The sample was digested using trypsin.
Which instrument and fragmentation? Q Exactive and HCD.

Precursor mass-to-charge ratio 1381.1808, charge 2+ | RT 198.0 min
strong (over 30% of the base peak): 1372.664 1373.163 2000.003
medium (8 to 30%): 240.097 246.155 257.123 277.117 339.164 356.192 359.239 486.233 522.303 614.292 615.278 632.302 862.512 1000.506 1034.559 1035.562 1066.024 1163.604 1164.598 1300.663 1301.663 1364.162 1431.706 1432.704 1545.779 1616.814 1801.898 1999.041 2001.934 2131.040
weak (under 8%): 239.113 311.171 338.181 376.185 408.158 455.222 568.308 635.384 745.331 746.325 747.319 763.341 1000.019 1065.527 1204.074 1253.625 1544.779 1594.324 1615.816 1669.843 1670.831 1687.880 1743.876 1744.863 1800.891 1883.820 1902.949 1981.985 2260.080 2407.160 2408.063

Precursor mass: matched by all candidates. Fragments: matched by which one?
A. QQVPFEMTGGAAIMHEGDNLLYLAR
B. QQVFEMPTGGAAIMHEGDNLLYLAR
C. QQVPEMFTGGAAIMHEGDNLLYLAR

Option B: QQVFEMPTGGAAIMHEGDNLLYLAR.

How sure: very high
Ions assigned: 246.155: y2, 359.239: y3, 522.303: y4, 635.384: y5, 862.512: y7, 1034.559: y9, 1163.604: y10, 1300.663: y11, 1431.706: y12, 1544.779: y13, 1615.816: y14, 1743.876: y16, 1800.891: y17, 1065.527: y20(2+), 257.123: b2, 356.192: b3, 632.302: b5, 763.341: b6, 1669.843: y15-17, 1981.985: y19-17, 239.113: b2-18, 240.097: b2-17, 338.181: b3-18, 339.164: b3-17, 486.233: b4-17, 614.292: b5-18, 615.278: b5-17, 745.331: b6-18, 746.325: b6-17, 1372.664: parent-17(2+), 277.117: int. FE, 376.185: int. VFE, 408.158: int. FEM, 455.222: int. PTGGAA, 1035.562: y9 13C, 1066.024: y20(2+) 13C, 1164.598: y10 13C, 1301.663: y11 13C, 1373.163: parent-17(2+) 13C, 1432.704: y12 13C, 1616.814: y14 13C